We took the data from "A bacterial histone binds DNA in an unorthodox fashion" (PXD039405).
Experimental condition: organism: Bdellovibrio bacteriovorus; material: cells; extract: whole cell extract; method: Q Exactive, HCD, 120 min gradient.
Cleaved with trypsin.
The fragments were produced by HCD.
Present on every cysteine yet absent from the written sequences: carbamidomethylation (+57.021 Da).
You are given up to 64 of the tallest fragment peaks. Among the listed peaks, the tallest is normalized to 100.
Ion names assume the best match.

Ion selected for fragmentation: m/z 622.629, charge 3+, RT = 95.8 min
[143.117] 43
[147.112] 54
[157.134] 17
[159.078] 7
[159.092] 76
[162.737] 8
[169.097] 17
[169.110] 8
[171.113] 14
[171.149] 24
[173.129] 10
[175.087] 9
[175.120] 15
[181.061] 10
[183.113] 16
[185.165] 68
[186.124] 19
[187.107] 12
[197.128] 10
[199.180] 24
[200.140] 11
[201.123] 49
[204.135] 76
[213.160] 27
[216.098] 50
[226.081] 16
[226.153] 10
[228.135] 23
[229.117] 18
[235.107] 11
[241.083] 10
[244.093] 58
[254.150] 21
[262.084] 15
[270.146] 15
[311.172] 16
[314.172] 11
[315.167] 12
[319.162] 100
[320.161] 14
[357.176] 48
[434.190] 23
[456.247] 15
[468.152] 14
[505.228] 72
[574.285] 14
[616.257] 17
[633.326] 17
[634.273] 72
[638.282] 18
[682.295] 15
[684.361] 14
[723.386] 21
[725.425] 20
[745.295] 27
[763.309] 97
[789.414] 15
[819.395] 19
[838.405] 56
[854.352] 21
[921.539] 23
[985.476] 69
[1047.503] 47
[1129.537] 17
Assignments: 147.112 y1, 204.135 y2, 319.162 y3, 434.190 y4, 505.228 y5, 634.273 y6, 763.309 y7, 213.160 b2, 456.247 b4, 789.414 b7, 186.124 y2-18, 187.107 y2-17, 616.257 y6-18, 745.295 y7-18, 185.165 a2, 315.167 int(TNV), 357.176 int(LNE)
Best candidate: VLNELGYTNVEEADDGK (prob. 99%)
Modified residues: none; Chemical formula: C79H124N20O32; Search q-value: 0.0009; Measured neutral mass: 1864.865 Da